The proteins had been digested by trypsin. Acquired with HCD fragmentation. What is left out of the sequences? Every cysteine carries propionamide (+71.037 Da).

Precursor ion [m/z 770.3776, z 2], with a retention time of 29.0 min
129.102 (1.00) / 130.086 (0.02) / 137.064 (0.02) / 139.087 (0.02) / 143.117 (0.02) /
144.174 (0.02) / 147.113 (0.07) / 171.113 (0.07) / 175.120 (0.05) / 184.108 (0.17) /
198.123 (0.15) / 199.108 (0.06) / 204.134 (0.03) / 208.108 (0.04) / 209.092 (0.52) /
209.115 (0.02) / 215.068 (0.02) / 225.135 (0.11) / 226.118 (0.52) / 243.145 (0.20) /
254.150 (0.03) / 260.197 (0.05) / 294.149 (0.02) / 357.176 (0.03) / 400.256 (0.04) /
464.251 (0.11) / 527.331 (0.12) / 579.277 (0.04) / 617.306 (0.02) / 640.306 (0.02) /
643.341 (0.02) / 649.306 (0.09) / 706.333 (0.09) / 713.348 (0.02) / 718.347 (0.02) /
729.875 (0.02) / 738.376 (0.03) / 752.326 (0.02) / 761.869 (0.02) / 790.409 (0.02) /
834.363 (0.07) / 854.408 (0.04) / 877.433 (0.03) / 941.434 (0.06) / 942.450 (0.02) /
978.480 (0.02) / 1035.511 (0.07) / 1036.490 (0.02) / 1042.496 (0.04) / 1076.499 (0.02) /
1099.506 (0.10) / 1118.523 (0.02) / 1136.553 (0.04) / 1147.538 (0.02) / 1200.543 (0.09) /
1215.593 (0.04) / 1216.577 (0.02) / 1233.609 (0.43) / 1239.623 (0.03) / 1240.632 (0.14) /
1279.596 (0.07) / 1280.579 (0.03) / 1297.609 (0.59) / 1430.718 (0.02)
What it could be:
1) NKPTGTSFQDGM[Oxidation]LK | very high
Modifications: oxidation on M12 | Elemental formula: C65H106N18O23S | Calculated mass: 1538.7399 Da | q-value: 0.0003 | Source protein: magnesium chelatase (PANT1444_LOCUS16355, A0A6T7T859) | Residues the ladder does not order: F8-Q9, G11-M12
Peaks accounted for:
129.102 (1.00) [y1-H2O] / 130.086 (0.02) [y1-NH3] / 137.064 (0.02) [unknown] / 139.087 (0.02) [unknown] / 143.117 (0.02) [unknown] /
144.174 (0.02) [unknown] / 147.113 (0.07) [y1] / 171.113 (0.07) [unknown] / 175.120 (0.05) [unknown] / 184.108 (0.17) [unknown] /
198.123 (0.15) [unknown] / 199.108 (0.06) [unknown] / 204.134 (0.03) [unknown] / 208.108 (0.04) [unknown] / 209.092 (0.52) [unknown] /
209.115 (0.02) [unknown] / 215.068 (0.02) [unknown] / 225.135 (0.11) [b2-H2O] / 226.118 (0.52) [b2-NH3] / 243.145 (0.20) [b2] /
254.150 (0.03) [unknown] / 260.197 (0.05) [y2] / 294.149 (0.02) [unknown] / 357.176 (0.03) [internal PTGT] / 400.256 (0.04) [y4-CH4SO] /
464.251 (0.11) [y4] / 527.331 (0.12) [unknown] / 579.277 (0.04) [y5] / 617.306 (0.02) [y12-CH4SO++] / 640.306 (0.02) [y12-H2O++] /
643.341 (0.02) [y6-CH4SO] / 649.306 (0.09) [y12++] / 706.333 (0.09) [unknown] / 713.348 (0.02) [y13++] / 718.347 (0.02) [unknown] /
729.875 (0.02) [unknown] / 738.376 (0.03) [precursor-CH4SO++] / 752.326 (0.02) [unknown] / 761.869 (0.02) [precursor-NH3++] / 790.409 (0.02) [y7-CH4SO] /
834.363 (0.07) [unknown] / 854.408 (0.04) [y7] / 877.433 (0.03) [unknown] / 941.434 (0.06) [y8] / 942.450 (0.02) [unknown] /
978.480 (0.02) [unknown] / 1035.511 (0.07) [y10-CH4SO] / 1036.490 (0.02) [unknown] / 1042.496 (0.04) [y9] / 1076.499 (0.02) [b10] /
1099.506 (0.10) [y10] / 1118.523 (0.02) [unknown] / 1136.553 (0.04) [y11-CH4SO] / 1147.538 (0.02) [unknown] / 1200.543 (0.09) [y11] /
1215.593 (0.04) [unknown] / 1216.577 (0.02) [unknown] / 1233.609 (0.43) [y12-CH4SO] / 1239.623 (0.03) [unknown] / 1240.632 (0.14) [unknown] /
1279.596 (0.07) [y12-H2O] / 1280.579 (0.03) [b12] / 1297.609 (0.59) [y12] / 1430.718 (0.02) [unknown]